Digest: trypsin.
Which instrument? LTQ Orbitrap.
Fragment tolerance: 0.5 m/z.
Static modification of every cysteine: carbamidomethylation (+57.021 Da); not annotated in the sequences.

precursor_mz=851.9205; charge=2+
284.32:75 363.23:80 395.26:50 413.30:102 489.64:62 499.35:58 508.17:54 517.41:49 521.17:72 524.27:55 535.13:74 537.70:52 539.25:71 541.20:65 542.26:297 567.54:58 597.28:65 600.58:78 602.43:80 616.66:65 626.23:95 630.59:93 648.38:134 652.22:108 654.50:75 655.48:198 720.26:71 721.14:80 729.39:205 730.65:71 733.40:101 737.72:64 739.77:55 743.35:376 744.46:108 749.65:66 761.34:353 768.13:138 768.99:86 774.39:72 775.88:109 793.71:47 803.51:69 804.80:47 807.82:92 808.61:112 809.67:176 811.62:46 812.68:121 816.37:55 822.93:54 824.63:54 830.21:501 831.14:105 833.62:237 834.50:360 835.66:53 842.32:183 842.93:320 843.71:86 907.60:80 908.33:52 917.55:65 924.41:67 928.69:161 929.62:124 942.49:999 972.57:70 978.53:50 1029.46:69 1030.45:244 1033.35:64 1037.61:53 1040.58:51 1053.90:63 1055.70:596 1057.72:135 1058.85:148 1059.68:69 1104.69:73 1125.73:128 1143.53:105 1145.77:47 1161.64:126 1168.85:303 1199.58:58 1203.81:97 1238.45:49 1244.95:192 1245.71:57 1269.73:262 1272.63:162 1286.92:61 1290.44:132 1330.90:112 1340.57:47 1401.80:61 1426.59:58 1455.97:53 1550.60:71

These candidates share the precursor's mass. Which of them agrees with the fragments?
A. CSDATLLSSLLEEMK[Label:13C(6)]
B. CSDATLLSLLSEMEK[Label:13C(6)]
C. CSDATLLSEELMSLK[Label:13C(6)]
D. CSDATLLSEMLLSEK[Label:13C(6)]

A. Count of matched b and y ions: 18 for A, 15 for B, 12 for C and 11 for D.

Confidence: confident
Assigned peaks: 284.32 [y2], 413.30 [y3], 542.26 [y4], 655.48 [y5], 942.49 [y8], 1055.70 [y9], 1168.85 [y10], 1269.73 [y11], 1455.97 [y13], 363.23 [b3], 535.13 [b5], 648.38 [b6], 761.34 [b7], 1161.64 [b11], 1290.44 [b12], 1550.60 [b14], 395.26 [y3-H2O], 524.27 [y4-H2O], 924.41 [y8-H2O], 1037.61 [y9-H2O], 743.35 [b7-H2O], 917.55 [b9-H2O], 1030.45 [b10-H2O], 1143.53 [b11-H2O], 1272.63 [b12-H2O], 1401.80 [b13-H2O], 733.40 [a7], 842.93 [prec-H2O(2+)], 744.46 [b7-H2O+i]